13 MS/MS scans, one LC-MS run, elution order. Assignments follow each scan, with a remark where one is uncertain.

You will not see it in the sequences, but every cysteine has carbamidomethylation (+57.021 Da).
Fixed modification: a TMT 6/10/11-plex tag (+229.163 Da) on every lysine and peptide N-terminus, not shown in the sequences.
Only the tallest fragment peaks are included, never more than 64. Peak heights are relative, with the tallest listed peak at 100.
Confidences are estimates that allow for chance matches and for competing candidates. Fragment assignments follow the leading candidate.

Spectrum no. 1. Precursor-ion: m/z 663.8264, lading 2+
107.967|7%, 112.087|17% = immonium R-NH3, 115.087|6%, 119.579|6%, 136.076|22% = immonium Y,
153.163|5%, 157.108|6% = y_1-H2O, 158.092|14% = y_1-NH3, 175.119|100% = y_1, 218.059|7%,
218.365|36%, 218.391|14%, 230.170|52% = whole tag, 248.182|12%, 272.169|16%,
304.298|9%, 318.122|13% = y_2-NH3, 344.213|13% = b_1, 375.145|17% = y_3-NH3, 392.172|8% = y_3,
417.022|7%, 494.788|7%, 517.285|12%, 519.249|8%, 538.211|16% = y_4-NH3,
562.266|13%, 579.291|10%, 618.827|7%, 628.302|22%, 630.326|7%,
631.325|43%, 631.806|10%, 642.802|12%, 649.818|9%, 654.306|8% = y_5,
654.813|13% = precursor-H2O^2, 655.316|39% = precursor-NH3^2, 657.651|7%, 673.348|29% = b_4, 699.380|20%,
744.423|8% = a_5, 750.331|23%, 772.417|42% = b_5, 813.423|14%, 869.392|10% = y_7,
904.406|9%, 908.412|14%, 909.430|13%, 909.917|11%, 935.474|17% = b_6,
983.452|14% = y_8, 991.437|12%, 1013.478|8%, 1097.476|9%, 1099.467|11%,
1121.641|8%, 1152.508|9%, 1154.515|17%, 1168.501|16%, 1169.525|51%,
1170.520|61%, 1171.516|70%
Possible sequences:
* NNSQVYGCR (very high)
Modified residues: only the fixed ones
Calculated mass: 1325.6349 Da
Precursor mass error: +2.5 ppm

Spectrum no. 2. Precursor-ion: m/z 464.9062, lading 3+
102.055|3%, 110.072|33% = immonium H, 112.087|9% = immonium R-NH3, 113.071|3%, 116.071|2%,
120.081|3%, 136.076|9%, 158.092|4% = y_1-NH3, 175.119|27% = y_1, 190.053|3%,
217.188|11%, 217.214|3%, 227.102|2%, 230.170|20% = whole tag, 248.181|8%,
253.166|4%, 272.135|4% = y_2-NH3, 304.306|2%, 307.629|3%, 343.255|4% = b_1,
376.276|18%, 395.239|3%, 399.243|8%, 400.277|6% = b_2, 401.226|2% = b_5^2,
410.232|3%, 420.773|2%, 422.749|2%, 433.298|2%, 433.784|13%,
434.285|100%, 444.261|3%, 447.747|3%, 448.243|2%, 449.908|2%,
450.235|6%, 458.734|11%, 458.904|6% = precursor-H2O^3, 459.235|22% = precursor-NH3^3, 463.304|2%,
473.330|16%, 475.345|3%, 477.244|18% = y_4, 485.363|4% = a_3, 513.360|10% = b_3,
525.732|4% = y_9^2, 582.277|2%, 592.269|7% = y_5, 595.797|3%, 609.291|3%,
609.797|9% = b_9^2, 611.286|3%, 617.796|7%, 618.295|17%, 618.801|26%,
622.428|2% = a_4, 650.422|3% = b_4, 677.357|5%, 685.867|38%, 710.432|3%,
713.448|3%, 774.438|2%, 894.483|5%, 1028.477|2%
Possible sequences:
* LGIHEDSTNR with a sodium ion in place of a proton (+21.982 Da); the site is not settled (high)

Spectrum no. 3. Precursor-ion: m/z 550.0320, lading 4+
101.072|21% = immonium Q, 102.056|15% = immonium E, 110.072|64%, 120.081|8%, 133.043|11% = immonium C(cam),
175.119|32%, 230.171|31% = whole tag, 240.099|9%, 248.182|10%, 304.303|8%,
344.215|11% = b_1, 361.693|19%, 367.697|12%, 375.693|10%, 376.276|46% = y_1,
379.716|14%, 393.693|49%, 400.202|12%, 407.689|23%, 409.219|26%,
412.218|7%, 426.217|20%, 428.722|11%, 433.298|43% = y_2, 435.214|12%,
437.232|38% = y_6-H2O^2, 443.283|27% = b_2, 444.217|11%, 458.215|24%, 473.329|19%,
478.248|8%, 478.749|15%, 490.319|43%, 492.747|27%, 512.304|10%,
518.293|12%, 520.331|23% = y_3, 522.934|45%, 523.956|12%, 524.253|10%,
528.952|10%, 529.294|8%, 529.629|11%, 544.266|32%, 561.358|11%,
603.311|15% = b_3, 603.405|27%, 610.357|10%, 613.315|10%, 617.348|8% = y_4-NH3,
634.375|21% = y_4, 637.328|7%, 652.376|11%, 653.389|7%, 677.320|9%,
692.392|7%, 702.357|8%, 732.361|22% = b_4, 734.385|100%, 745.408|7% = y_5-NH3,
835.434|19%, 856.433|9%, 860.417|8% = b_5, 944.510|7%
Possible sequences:
* NVCEQGTSTVEQNSGK with an M+1 precursor (very high)
Modified residues: only the fixed ones
Calculated mass: 2195.0894 Da

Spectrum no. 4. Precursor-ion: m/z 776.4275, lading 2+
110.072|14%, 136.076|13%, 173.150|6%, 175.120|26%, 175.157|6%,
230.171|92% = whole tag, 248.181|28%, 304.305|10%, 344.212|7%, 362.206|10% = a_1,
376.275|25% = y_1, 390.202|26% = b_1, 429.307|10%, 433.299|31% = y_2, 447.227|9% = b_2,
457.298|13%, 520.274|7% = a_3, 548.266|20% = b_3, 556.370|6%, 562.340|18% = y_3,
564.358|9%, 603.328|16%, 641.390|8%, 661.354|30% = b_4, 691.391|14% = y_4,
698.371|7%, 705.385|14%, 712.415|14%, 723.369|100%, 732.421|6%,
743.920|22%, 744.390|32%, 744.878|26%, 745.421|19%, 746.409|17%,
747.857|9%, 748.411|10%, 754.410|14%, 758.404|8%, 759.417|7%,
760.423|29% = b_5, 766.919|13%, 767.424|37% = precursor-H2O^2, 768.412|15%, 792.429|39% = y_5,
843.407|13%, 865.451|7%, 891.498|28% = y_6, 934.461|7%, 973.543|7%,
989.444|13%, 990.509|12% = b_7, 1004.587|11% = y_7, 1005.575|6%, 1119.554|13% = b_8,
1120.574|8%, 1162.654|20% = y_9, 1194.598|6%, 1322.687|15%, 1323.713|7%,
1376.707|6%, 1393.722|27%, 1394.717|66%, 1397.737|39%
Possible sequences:
* CGTIVTEEGK (very high)
Modified residues: only the fixed ones
Calculated mass: 1550.8380 Da
Precursor mass error: +1.6 ppm

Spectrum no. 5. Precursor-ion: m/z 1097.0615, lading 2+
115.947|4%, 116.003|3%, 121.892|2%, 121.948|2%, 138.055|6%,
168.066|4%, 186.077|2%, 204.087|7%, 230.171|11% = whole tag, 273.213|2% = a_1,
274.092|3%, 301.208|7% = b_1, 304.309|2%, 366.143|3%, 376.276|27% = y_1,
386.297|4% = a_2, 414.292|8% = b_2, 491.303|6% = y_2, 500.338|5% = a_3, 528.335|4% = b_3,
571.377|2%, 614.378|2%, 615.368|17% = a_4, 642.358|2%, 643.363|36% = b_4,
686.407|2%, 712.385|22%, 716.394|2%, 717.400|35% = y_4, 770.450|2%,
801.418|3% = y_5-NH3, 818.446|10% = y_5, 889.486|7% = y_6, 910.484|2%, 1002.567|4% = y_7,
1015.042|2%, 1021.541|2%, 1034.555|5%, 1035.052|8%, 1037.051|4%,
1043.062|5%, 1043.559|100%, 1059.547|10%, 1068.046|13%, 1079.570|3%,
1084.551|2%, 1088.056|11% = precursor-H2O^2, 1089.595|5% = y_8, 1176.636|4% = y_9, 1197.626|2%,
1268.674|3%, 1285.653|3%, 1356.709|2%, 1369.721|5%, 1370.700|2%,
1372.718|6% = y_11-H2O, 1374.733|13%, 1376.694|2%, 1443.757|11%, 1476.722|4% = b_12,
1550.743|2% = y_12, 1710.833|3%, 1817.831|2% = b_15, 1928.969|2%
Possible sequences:
* AINDCP[Oxidation]TSSLATPEDK (moderate)

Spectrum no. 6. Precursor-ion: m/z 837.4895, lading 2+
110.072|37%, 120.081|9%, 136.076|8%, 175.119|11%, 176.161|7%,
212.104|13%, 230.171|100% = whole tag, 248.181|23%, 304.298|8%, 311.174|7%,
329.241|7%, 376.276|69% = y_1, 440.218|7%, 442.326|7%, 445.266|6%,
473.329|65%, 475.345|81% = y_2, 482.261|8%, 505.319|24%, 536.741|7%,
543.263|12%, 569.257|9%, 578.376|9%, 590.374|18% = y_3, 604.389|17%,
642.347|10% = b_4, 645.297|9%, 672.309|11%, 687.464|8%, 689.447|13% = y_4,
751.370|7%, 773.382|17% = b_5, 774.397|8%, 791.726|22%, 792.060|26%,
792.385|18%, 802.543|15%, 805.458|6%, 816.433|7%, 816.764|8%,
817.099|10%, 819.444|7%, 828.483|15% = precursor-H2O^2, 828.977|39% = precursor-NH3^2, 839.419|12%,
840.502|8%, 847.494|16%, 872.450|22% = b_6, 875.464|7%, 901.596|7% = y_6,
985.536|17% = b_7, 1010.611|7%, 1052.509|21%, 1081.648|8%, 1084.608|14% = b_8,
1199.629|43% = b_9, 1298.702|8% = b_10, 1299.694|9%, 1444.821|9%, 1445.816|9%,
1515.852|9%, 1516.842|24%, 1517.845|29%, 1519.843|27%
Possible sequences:
* PNSNMVIVDVK (very high)
Modified residues: only the fixed ones
Calculated mass: 1672.9588 Da
Precursor mass error: +3.4 ppm

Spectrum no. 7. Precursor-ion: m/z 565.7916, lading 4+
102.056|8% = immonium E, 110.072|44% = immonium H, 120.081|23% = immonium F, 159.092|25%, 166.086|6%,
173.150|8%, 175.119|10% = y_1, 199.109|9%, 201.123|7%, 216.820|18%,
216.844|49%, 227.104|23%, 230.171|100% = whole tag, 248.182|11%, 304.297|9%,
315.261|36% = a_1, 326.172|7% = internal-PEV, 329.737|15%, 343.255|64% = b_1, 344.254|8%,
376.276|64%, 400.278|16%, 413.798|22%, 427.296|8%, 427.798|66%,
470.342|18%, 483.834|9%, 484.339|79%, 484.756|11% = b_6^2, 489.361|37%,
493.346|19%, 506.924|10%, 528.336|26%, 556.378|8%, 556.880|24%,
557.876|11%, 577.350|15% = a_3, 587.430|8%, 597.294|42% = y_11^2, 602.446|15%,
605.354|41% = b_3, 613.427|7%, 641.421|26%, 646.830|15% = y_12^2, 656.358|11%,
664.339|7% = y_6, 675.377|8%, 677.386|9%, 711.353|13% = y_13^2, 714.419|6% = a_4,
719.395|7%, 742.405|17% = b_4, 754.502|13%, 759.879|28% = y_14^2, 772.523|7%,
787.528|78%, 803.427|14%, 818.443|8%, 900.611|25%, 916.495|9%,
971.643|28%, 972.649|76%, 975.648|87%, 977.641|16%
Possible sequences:
* LFDHPEVPIPAESESVSR, carrying a sodium ion in place of a proton (+21.982 Da) at an undetermined site (low)

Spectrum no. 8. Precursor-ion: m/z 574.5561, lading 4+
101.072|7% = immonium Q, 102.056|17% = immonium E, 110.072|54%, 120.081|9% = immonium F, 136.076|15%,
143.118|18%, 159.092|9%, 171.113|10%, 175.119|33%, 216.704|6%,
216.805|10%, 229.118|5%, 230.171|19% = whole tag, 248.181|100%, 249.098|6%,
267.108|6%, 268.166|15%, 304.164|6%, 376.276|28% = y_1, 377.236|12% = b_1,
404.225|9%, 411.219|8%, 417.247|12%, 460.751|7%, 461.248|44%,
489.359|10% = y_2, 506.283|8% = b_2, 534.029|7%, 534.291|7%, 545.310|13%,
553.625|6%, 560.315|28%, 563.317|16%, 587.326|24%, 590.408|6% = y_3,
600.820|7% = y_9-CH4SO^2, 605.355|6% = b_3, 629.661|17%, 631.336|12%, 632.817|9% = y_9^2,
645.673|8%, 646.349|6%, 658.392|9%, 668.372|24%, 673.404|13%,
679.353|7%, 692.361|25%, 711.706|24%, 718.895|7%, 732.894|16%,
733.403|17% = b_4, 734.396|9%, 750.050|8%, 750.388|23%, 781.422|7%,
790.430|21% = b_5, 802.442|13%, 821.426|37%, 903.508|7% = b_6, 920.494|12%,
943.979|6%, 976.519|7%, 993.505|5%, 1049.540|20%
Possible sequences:
* FEVQGLQPN[Deamidated]GEEM[Oxidation]TLK (moderate)

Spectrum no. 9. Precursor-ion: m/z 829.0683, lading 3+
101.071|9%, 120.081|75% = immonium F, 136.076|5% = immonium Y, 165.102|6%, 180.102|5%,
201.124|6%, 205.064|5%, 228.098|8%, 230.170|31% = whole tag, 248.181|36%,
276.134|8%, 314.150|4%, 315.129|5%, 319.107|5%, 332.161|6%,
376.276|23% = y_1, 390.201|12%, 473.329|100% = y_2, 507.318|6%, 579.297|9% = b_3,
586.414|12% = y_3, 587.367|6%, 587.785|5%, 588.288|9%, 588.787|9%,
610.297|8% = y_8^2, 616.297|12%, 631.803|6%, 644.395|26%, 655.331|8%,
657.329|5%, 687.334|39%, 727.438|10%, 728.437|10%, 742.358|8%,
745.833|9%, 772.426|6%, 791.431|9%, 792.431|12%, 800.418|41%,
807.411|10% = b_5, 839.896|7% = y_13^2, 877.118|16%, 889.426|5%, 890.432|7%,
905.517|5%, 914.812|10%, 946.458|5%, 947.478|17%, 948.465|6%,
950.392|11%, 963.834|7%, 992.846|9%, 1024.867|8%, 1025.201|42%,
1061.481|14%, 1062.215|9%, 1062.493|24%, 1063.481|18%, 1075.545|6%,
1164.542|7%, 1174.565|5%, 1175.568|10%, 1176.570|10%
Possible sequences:
* FSDLDSASVDSDMYDLPK and a sodium ion in place of a proton (+21.982 Da), position not fixed by the fragments (low)

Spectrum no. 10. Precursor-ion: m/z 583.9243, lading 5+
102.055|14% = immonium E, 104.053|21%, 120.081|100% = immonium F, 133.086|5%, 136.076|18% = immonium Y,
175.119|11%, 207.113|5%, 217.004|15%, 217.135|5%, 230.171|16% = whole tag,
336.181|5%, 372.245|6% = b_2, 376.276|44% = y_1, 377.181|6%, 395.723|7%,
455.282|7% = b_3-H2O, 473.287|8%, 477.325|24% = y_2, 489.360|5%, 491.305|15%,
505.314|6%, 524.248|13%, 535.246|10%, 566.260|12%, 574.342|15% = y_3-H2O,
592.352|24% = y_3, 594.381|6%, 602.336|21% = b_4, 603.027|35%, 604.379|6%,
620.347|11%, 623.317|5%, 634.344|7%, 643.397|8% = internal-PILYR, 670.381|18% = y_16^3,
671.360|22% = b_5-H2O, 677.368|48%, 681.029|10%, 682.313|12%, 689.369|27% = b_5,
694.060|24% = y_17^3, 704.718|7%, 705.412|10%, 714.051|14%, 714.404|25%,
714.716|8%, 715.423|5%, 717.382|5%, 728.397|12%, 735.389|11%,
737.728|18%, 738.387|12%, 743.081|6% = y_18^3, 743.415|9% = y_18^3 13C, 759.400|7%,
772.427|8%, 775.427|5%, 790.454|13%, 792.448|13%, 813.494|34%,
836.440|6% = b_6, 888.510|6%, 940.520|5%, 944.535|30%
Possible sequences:
* AATESFASDPILYRPVAVALDTK + a sodium ion in place of a proton (+21.982 Da) (site open) (low)

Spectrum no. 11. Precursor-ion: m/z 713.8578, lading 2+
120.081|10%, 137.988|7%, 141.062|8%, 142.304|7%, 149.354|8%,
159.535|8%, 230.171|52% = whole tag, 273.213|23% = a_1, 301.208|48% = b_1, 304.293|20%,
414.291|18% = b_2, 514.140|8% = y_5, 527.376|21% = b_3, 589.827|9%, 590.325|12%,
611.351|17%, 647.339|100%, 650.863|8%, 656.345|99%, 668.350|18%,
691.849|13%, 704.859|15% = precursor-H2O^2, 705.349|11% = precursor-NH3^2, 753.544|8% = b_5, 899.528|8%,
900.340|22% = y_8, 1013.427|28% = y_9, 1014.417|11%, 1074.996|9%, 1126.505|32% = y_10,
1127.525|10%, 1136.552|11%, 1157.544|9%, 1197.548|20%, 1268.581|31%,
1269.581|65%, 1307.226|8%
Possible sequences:
* ALLLLCGGEDD with a sodium ion in place of a proton (+21.982 Da); the site is not settled (high)

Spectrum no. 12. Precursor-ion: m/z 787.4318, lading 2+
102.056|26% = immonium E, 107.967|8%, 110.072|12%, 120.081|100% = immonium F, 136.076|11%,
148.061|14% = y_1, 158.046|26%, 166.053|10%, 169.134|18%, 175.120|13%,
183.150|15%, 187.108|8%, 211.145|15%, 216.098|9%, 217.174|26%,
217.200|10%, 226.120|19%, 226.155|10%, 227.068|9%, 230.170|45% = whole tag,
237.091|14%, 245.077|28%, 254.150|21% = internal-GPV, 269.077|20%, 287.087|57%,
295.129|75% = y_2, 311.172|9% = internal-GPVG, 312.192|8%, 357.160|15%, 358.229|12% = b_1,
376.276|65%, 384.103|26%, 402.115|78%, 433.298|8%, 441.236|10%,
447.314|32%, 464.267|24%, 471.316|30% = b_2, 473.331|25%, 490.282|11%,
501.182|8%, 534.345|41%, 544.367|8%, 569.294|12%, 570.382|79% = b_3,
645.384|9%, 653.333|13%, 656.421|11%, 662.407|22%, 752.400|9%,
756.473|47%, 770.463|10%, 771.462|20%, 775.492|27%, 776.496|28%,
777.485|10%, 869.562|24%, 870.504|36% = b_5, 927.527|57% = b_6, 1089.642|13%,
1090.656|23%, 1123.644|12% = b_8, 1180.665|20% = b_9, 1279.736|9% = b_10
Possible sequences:
* QIVWNGPVGVFE (very high)
Modified residues: only the fixed ones
Calculated mass: 1572.8503 Da
Precursor mass error: -0.8 ppm

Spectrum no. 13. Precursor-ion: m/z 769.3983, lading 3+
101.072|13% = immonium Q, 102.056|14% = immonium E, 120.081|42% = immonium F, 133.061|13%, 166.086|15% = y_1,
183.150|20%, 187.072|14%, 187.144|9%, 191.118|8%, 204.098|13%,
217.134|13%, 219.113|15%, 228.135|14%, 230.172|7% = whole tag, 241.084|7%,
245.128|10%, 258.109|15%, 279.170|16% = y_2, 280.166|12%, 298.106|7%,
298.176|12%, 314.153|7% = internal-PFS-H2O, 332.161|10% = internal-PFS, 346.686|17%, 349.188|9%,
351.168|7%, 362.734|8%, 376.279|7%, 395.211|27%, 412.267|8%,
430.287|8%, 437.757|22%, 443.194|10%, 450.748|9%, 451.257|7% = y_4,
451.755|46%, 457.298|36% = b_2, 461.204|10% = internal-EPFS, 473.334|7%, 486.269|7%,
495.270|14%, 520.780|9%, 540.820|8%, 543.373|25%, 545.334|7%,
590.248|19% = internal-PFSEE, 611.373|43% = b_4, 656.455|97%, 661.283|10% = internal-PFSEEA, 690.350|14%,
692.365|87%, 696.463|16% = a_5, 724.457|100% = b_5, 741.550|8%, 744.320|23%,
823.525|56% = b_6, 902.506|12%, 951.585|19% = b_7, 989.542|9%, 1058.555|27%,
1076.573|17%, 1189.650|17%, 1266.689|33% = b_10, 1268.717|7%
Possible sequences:
* NLPGLVQEGEPFSEEATLF (very high)
Modified residues: only the fixed ones
Calculated mass: 2305.1681 Da
Precursor mass error: +2.2 ppm

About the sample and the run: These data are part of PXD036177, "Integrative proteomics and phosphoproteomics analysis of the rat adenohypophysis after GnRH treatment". Sample origin: Rattus norvegicus. Adenohypophysis lysed in 8 M urea, reduced, alkylated, trypsin digested, TMT labelled, high-pH reverse-phase fractionated, IMAC phosphopeptide enrichment; EASY-nLC 1200 nanoLC coupled to Q Exactive HF-X, DDA, MaxQuant. Sample details: material: adenohypophysis; multiplexed conditions: negative control and GnRH (gonadorelin) treated. Digestion of the proteins employed trypsin. Fragmentation | HCD.